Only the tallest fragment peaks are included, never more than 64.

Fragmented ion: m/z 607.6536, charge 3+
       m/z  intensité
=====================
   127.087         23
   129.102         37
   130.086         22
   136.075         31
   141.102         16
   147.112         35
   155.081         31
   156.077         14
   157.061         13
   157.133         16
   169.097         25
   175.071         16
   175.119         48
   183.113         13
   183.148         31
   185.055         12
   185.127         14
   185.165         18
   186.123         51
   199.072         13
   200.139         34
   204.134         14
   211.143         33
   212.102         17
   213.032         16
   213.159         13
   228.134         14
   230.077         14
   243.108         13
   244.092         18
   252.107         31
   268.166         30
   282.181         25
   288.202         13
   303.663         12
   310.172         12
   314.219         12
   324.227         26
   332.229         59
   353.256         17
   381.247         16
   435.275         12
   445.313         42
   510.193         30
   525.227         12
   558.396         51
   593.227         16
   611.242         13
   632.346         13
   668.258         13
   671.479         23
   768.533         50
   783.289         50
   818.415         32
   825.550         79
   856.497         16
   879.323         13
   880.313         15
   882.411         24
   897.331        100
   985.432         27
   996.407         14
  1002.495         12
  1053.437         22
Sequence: HNEETGDNVGPLIIK(+57.02)K (0.75)
Peak identities: 147.112 is y1 | 332.229 is y2 | 445.313 is y3 | 558.396 is y4 | 671.479 is y5 | 768.533 is y6 | 825.550 is y7 | 252.107 is b2 | 510.193 is b4 | 611.242 is b5 | 668.258 is b6 | 783.289 is b7 | 897.331 is b8 | 996.407 is b9 | 129.102 is y1-H2O | 130.086 is y1-NH3 | 314.219 is y2-H2O | 593.227 is b5-H2O | 879.323 is b8-H2O | 880.313 is b8-NH3 | 127.087 is internal-GP-CO | 155.081 is internal-GP | 183.148 is internal-PL-CO | 211.143 is internal-PL | 230.077 is internal-DN | 244.092 is internal-NE | 268.166 is internal-GPL | 324.227 is internal-PLI | 381.247 is internal-GPLI

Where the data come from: The study's record names Caenorhabditis elegans and Homo sapiens. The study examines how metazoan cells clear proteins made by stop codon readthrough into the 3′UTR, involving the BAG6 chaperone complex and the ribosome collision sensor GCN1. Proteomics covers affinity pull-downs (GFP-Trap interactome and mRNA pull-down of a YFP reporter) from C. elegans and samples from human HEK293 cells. Digestion protease: trypsin. MS2 spectra: HCD, acquired on Q Exactive HF.